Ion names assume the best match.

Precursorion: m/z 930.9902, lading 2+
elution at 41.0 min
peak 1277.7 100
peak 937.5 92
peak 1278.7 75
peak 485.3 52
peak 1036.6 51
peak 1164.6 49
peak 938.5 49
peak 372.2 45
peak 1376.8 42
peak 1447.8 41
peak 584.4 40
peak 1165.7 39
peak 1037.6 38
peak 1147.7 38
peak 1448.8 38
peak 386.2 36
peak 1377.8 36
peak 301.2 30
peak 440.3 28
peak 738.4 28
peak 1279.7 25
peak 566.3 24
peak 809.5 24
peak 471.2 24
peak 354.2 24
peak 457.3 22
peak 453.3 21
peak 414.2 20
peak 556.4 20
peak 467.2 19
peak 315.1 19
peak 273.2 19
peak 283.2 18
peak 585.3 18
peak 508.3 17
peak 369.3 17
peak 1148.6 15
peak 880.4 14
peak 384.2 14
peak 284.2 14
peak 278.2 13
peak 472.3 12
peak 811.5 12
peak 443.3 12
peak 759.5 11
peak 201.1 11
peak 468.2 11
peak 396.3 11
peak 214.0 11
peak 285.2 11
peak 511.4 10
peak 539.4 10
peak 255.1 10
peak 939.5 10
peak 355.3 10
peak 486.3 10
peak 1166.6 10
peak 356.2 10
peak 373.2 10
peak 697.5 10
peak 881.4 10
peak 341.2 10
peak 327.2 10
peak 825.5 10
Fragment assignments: y2 at 278.2; y4 at 508.3; y6 at 738.4; y7 at 809.5; y8 at 880.4; y9 at 937.5; y10 at 1036.6; y11 at 1164.6; y12 at 1277.7; y13 at 1376.8; y14 at 1447.8; b2 at 201.1; b4 at 315.1; b5 at 414.2; b6 at 485.3; b7 at 584.4; b8 at 697.5; b9 at 825.5; b5-H2O at 396.3; b6-H2O at 467.2; b7-H2O at 566.3; a6 at 457.3; a7 at 556.4; b6 M+1 at 486.3; b7 M+1 at 585.3; y8 M+1 at 881.4; y9 M+1 at 938.5; y10 M+1 at 1037.6; y11 M+1 at 1165.7; y12 M+1 at 1278.7; y13 M+1 at 1377.8; y14 M+1 at 1448.8
Best candidate: LSGGVAVIQVGAATETEMK (99%)
Modified residues: none | Formula: C79H137N21O28S | Theoretical neutral mass: 1859.9663 Da | Matched intensity: 66% | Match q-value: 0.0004 | From protein: Chaperonin GroEL (groEL, B8I5W0) | Protein's organism: Ruminiclostridium cellulolyticum | Order not fixed by the main ion series: L1-S2, T14-E15, T16-E17, M18-K19

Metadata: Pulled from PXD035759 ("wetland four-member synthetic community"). Digestion of the proteins employed trypsin. Setup: LTQ Orbitrap Elite, HCD. Fragments were measured at unit resolution, so match them within 0.5 m/z.